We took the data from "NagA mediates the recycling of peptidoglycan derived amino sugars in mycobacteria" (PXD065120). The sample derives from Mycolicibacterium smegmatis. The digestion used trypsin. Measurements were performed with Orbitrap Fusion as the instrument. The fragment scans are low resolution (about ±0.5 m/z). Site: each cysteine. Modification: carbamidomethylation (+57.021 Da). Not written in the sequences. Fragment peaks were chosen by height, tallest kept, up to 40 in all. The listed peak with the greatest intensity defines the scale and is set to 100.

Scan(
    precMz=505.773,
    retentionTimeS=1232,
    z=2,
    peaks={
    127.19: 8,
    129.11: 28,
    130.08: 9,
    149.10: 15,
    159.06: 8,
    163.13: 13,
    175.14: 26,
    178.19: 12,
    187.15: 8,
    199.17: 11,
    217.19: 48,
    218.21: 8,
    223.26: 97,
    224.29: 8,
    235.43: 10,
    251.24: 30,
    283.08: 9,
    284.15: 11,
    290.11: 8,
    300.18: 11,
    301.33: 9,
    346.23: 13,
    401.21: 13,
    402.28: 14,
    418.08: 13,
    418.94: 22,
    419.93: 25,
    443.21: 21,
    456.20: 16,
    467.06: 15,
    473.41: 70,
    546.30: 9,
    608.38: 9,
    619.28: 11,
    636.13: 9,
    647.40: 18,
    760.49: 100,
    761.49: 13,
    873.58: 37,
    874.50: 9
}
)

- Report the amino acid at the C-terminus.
  Arginine, symbol R.

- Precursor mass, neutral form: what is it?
  1009.531 Da = 2 × (m/z − 1.00728).

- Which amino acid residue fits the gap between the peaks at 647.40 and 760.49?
  Delta = 113.09; match: leucine or isoleucine (L/I) (residue mass 113.08).

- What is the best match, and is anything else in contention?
  1. HILTENQR (99%)

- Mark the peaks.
  175.14  y1
223.26  a2
251.24  b2
346.23  b3-H2O
418.94  b7++
546.30  y4
647.40  y5
760.49  y6
761.49  y6 M+1
873.58  y7
874.50  y7 M+1

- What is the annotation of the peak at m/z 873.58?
  The ion at m/z 873.58 is y7, corresponding to the last 7 residues (ILTENQR), charge 1+.

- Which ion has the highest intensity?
  The peak at m/z 760.49 is the ion y6, which here means the last 6 residues (LTENQR), charge 1+.